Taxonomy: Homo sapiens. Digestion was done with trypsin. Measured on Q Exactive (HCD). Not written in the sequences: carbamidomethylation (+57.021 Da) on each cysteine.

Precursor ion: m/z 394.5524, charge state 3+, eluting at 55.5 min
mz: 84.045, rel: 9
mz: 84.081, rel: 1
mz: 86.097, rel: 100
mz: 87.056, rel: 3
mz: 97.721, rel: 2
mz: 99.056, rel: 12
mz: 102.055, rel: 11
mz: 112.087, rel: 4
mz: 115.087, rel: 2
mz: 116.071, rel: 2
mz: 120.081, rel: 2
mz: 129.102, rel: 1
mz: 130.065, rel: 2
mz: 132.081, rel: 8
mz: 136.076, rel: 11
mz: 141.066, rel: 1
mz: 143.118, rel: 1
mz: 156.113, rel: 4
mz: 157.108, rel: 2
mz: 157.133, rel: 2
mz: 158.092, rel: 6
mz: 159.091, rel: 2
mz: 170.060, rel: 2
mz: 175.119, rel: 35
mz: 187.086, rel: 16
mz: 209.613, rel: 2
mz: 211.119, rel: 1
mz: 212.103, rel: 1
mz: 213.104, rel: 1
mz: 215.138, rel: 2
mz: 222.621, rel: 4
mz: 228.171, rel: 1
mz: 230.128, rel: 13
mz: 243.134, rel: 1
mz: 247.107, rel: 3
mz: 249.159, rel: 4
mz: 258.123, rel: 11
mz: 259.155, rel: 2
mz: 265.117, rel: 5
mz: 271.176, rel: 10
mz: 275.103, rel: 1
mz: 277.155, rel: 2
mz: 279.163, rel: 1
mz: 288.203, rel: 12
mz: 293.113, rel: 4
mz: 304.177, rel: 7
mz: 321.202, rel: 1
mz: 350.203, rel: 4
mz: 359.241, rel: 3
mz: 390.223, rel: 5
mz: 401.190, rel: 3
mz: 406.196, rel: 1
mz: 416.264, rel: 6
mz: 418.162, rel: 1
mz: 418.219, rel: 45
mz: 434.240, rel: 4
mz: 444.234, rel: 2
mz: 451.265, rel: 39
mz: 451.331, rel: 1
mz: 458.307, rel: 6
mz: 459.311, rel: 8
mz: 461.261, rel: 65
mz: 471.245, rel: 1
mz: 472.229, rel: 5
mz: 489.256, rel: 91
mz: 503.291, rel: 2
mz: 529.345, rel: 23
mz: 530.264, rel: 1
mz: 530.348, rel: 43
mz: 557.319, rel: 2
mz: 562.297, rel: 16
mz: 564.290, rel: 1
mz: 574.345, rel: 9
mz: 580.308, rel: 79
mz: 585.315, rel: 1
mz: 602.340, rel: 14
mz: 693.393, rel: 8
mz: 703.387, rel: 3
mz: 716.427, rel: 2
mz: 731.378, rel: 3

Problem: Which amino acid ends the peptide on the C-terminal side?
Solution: R = arginine.

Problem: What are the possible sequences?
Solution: RFNALQ(deam)YLR
Confidence: secure

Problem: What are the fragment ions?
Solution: 86.097 = immonium L/I | 87.056 = immonium N | 112.087 = immonium R-NH3 | 120.081 = immonium F | 136.076 = immonium Y | 157.108 = y1-H2O | 158.092 = y1-NH3 | 175.119 = y1 | 209.613 = b3++ | 215.138 = int LQ(deam)-CO | 243.134 = int LQ(deam) | 249.159 = int YL-CO | 265.117 = int Q(deam)Y-CO | 271.176 = y2-NH3 | 277.155 = int YL | 288.203 = y2 | 293.113 = int Q(deam)Y | 304.177 = b2 | 390.223 = a3 | 401.190 = b3-NH3 | 406.196 = int LQ(deam)Y | 418.219 = b3 | 434.240 = y3-NH3 | 451.265 = y3 | 461.261 = a4 | 471.245 = b4-H2O | 472.229 = b4-NH3 | 489.256 = b4 | 562.297 = y4-H2O | 574.345 = a5 | 580.308 = y4 | 585.315 = b5-NH3 | 602.340 = b5 | 693.393 = y5 | 703.387 = a6 | 731.378 = b6

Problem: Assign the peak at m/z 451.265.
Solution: The ion y3 gives the peak at m/z 451.265; it corresponds to the last 3 residues (YLR), charge 1+.

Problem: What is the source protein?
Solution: Lumican (LUM, P51884), residues 227 to 235.